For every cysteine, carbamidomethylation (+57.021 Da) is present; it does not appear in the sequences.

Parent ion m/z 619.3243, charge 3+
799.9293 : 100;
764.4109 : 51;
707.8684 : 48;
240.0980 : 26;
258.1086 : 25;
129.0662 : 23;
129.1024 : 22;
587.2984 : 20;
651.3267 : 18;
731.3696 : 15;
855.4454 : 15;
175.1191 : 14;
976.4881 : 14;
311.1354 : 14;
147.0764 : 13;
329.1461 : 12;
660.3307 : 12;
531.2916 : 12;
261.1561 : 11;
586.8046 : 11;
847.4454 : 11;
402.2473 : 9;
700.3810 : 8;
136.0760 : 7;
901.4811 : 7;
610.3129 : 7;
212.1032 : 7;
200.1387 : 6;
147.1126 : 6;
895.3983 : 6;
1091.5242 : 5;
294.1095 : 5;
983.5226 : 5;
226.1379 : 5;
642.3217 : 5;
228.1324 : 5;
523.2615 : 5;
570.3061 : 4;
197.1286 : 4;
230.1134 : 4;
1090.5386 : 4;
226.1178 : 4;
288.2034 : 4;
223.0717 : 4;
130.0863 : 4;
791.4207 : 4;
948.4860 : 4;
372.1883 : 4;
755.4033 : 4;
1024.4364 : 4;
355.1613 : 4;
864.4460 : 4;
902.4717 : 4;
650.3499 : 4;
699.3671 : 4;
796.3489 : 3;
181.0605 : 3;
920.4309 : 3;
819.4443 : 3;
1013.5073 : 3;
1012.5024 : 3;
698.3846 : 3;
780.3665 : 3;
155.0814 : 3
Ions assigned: 175.1191 [y1 +R] | 402.2473 [y3 +VQ] | 531.2916 [y4 +E] | 660.3307 [y5 +E] | 731.3696 [y6 +A] | 901.4811 [y8 +GL] | 586.8046 [y10^2+ +RD] | 651.3267 [y11^2+ +E] | 707.8684 [y12^2+ +L] | 764.4109 [y13^2+ +L] | 799.9293 [y14^2+ +A] | 258.1086 [b2 +(+42.01)-SQ] | 329.1461 [b3 +A] | 1012.5024 [b9] | 642.3217 [y5-H2O] | 755.4033 [y13-H2O^2+] | 791.4207 [y14-NH3^2+] | 855.4454 [y15-NH3^2+] | 240.0980 [b2-H2O] | 311.1354 [b3-H2O] | 230.1134 [a2] | 200.1387 [internal VQ-CO] | 228.1324 [internal VQ] | 1013.5073 [b9 isotope]
Peptide call: (+42.01)-SQALLERDGLAEEVQR
Certainty: 85%
Elemental formula: C77H130N24O29 | Monoisotopic mass: 1854.9436 Da | Precursor error: +4.0 ppm | Explained intensity: 62% | Bond coverage: 12 of 15 | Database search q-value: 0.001 | From protein: Alpha-internexin (INA, Q16352) | Position in protein: 162-177 | Organism: Homo sapiens | Measured neutral mass: 1854.951 Da | Residues whose order the peaks leave open: S1-Q2, R7-D8, V14-Q15

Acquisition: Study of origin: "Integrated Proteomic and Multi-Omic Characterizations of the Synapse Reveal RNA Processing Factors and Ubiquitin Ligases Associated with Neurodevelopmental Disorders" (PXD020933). Species in the dataset: Homo sapiens and Mus musculus. Experimental condition: strain: hiPSC-derived induced neurons; material: induced neurons; time: 3 weeks; extract: postsynaptic density fraction. Digestion was done with trypsin. Note that the data were acquired on Q Exactive with HCD fragmentation.